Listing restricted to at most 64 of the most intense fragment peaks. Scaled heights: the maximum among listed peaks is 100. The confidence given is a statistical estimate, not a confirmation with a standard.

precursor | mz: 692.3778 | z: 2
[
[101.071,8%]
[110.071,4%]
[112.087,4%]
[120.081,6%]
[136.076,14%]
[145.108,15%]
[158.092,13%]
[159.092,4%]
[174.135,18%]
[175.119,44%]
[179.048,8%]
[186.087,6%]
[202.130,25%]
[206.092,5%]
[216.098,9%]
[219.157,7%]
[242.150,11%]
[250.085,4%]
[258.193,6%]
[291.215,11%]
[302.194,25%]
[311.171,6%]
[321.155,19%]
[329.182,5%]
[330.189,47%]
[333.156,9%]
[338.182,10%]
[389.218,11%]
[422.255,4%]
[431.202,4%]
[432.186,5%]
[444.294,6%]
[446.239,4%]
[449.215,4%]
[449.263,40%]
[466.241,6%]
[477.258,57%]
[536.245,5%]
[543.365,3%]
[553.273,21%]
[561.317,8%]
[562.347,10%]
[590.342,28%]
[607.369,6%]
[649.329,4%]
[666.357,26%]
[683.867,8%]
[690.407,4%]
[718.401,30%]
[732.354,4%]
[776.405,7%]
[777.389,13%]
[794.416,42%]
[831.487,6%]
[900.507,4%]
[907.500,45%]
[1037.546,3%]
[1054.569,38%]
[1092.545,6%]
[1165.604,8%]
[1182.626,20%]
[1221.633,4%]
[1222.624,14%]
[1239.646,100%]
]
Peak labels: y1 at 175.119, y2 at 338.182, y3 at 466.241, y4 at 553.273, y5 at 666.357, y6 at 794.416, y7 at 907.500, y8 at 1054.569, y9 at 1182.626, b1 at 202.130, b2 at 330.189, b3 at 477.258, b4 at 590.342, b5 at 718.401, b6 at 831.487, y1-NH3 at 158.092, y2-NH3 at 321.155, y3-NH3 at 449.215, y4-NH3 at 536.245, y5-NH3 at 649.329, y6-H2O at 776.405, y6-NH3 at 777.389, y8-NH3 at 1037.546, y9-NH3 at 1165.604, b7-H2O at 900.507, a1 at 174.135, a2 at 302.194, a3 at 449.263, a4 at 562.347, a5 at 690.407, precursor-NH3^2 at 683.867, int SQ at 216.098, int LQ at 242.150, int QLS-H2O at 311.171, int QLS at 329.182, int QFL at 389.218, immonium Q at 101.071, immonium R-NH3 at 112.087, immonium F at 120.081, immonium Y at 136.076, tag ion at 145.108
Peptide matches:
- (+144.10)-GQFLQLSQYR, probability 0.99
Share of listed intensity explained: 76% | Backbone bonds with an ion: 9 of 9 | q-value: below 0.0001 | Taxon: Mus musculus

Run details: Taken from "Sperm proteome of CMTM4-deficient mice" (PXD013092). Sample species: Mus musculus. Experimental condition: material: sperm; itraq mix: Cmtm4 knockout and wild type. The protease here was trypsin. Instrument used: Q Exactive.